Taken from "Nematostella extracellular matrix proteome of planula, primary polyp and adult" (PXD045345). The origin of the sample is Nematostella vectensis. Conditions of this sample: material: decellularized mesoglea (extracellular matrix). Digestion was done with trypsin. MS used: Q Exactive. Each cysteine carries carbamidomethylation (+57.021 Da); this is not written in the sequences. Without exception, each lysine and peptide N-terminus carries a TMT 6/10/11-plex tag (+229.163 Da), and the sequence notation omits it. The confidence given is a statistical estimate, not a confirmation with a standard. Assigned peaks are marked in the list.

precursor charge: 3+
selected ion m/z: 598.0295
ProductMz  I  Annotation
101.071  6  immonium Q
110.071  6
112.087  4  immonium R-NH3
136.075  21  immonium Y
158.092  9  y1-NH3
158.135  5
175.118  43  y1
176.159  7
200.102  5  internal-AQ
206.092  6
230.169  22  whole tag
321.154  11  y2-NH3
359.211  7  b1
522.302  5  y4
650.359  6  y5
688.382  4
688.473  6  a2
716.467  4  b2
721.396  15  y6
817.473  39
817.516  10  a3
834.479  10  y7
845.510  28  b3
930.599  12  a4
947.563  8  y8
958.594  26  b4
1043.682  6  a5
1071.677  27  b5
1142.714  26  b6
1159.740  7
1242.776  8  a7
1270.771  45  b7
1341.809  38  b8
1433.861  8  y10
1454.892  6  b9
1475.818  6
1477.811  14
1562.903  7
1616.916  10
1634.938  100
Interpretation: EKELLAQALYR - 0.99
Modified residues: only the fixed ones
Formula: C76[13C]8H140N18[15N]2O22
Bond coverage: 10 of 10
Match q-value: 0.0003
Source protein: Signal recognition particle subunit SRP72 (NEMVEDRAFT_v1g85930, A7RLD9)
Residues: 108-118
Taxon: Nematostella vectensis
Precursor neutral mass: 1791.067 Da
Residues whose order the peaks leave open: none